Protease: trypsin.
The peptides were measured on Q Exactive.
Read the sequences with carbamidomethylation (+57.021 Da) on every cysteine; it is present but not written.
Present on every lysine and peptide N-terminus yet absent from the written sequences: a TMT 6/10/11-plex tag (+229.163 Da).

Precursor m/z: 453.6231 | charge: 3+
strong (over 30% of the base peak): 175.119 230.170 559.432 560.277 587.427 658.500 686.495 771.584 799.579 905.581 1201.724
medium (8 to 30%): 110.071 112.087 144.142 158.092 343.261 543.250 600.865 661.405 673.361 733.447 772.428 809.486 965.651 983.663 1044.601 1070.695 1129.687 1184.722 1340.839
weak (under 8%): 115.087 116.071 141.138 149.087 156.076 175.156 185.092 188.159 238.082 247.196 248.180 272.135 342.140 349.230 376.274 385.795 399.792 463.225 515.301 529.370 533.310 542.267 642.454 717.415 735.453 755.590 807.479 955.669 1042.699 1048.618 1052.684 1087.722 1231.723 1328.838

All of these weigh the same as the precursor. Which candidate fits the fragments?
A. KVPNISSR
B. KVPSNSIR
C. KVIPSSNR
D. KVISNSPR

Option C. Ion matches (b and y): 6 for A, 6 for B, 10 for C and 8 for D.

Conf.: 0.99
Labelled peaks: 112.09 [imm(R-NH3)], 158.09 [y1-NH3], 175.12 [y1], 185.09 [int PS], 230.17 [cleaved tag], 272.14 [y2-NH3], 463.23 [y4], 542.27 [y5-H2O], 543.25 [y5-NH3], 559.43 [a1], 560.28 [y5], 587.43 [b1], 658.50 [a2], 673.36 [y6], 686.50 [b2], 771.58 [a3], 772.43 [y7], 799.58 [b3], 955.67 [a5], 965.65 [b5-H2O], 983.66 [b5], 1042.70 [a6], 1052.68 [b6-H2O], 1070.70 [b6]